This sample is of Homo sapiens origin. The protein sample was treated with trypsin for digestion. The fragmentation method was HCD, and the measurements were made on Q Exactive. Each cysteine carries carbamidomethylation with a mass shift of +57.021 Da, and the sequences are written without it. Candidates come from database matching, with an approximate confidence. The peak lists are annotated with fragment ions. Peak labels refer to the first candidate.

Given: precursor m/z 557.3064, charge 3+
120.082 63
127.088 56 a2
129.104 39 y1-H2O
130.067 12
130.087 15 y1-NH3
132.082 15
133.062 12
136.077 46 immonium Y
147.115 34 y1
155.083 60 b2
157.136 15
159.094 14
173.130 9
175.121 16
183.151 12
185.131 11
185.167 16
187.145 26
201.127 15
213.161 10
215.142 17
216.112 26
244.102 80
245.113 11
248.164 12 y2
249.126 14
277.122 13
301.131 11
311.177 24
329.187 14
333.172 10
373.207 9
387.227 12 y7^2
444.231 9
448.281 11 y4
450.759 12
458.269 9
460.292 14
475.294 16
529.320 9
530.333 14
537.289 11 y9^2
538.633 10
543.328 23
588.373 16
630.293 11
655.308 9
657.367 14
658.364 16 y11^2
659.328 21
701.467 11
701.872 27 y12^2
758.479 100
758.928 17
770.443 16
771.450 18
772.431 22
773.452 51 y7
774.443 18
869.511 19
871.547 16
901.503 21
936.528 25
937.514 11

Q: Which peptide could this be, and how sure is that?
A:
  GPLSELHYPIDSLTK (0.99)

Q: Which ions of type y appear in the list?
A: y1, y2, y4, y7, y9, y11 and y12.

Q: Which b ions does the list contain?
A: b2.

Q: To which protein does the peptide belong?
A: Probable RNA-binding protein 19 (RBM19, Q9Y4C8), residues 426 to 440.

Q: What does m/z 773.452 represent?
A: Ion: y7. m/z: 773.452. Corresponds to the last 7 residues (PIDSLTK), charge 1+.